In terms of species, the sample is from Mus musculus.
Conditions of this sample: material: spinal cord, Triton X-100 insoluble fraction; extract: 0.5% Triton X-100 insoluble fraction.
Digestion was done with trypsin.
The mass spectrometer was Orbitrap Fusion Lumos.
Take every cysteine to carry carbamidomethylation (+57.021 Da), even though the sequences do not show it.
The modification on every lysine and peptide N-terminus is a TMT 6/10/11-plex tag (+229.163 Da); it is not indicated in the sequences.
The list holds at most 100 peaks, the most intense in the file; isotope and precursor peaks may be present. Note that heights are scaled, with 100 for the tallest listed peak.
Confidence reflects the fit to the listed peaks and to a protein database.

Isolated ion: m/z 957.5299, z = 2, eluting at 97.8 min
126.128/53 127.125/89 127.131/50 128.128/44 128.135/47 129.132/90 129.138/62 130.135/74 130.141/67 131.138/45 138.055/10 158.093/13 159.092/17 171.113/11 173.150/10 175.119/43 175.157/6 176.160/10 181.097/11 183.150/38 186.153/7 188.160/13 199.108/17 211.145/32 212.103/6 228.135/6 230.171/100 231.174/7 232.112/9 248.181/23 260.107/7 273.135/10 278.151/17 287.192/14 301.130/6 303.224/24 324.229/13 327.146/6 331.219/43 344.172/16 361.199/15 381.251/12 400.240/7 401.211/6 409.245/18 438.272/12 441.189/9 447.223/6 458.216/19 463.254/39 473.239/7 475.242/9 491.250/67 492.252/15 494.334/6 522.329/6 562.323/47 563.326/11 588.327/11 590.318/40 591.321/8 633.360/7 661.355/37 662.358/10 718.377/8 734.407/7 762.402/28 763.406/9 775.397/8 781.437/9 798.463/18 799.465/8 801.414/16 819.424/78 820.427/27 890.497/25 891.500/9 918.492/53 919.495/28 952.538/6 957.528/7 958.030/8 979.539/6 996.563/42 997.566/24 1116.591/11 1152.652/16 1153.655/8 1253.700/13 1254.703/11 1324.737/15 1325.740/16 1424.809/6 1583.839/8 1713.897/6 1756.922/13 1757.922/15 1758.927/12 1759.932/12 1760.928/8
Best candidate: TCVATGVPTPIINWR
How sure: very strong, 99%
Alternatives: none
Modifications: only the fixed ones
Elemental formula: C83[13C]4H141N22[15N]O23S
Error: +3.0 ppm
Intensity explained: 88%
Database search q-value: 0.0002
From protein: Basement membrane-specific heparan sulfate proteoglycan core protein (Hspg2, Q05793)
Position in protein: 427-441
Protein's organism: Mus musculus
Precursor neutral mass: 1913.045 Da
Specificity: one end was not made by the enzyme
Matched peaks:
126.128 → reporter ion
127.125 → reporter ion
127.131 → reporter ion
128.128 → reporter ion
128.135 → reporter ion
129.132 → reporter ion
129.138 → reporter ion
130.135 → reporter ion
130.141 → reporter ion
131.138 → reporter ion
158.093 → y1-NH3
159.092 → immonium W
171.113 → internal VA
175.119 → y1
181.097 → internal PT-H2O
183.150 → internal PI-CO
199.108 → internal PT
211.145 → internal PI
228.135 → internal IN
230.171 → cleaved tag
231.174 → cleaved tag 13C
232.112 → internal CV-CO
260.107 → internal CV
273.135 → internal NW-CO
301.130 → internal NW
303.224 → a1
324.229 → internal PII
331.219 → b1
344.172 → y2-NH3
361.199 → y2
409.245 → internal PTPI
438.272 → internal PIIN
458.216 → y3-NH3
463.254 → a2
473.239 → b2-H2O
475.242 → y3
491.250 → b2
492.252 → b2 13C
522.329 → internal PTPII
562.323 → a3
563.326 → a3 13C
588.327 → y4
590.318 → b3
591.321 → b3 13C
633.360 → a4
661.355 → b4
662.358 → b4 13C
734.407 → a5
762.402 → b5
763.406 → b5 13C
781.437 → y6-NH3
798.463 → y6
799.465 → y6 13C
801.414 → b6-H2O
819.424 → b6
820.427 → b6 13C
890.497 → a7
891.500 → a7 13C
918.492 → b7
919.495 → b7 13C
957.528 → precursor²⁺
958.030 → precursor²⁺ 13C
979.539 → y8-NH3
996.563 → y8
997.566 → y8 13C
1116.591 → b9
1152.652 → y10
1153.655 → y10 13C
1253.700 → y11
1254.703 → y11 13C
1324.737 → y12
1325.740 → y12 13C
1583.839 → y14